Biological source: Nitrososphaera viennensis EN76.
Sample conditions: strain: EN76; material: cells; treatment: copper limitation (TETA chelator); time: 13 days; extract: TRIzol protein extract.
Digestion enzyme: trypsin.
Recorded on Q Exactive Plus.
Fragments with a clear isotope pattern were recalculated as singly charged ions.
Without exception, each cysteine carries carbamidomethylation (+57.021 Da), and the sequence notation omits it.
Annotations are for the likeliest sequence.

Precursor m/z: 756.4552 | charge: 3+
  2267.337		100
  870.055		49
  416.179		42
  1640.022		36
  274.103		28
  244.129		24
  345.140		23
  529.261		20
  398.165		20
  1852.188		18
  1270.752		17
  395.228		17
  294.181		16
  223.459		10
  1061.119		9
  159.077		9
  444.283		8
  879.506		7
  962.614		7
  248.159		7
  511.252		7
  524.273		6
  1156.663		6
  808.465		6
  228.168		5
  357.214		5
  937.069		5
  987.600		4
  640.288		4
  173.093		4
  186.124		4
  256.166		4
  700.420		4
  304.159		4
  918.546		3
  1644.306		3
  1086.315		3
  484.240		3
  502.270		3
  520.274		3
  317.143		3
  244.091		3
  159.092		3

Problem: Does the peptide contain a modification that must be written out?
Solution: The answer is no.

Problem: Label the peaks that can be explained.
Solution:
294.181: y2
395.228: y3
524.273: y4
1270.752: y11
1640.022: y14
870.055: y15++
1852.188: y16
159.077: b2
274.103: b3
345.140: b4
416.179: b5
529.261: b6
937.069: b18++
987.600: b19++
1061.119: b20++
1156.663: y10-NH3
398.165: b5-H2O
511.252: b6-H2O
2267.337: precursor
244.091: GDA internal
256.166: AAI internal

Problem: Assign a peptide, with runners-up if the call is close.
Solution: TGDAAIVKIKPVRPLAIETFK (prob. 99%)

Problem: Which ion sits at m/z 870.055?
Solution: The annotation at m/z 870.055 is y15++, which stands for the last 15 residues (VKIKPVRPLAIETFK), charge 2+.

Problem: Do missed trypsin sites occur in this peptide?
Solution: Yes: after K8 (1 in all).

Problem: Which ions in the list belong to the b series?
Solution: b2, b3, b4, b5, b6, b18, b19 and b20.

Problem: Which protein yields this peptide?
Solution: Elongation factor 1-alpha (ef1a, A0A060HQ54), residues 383 to 403.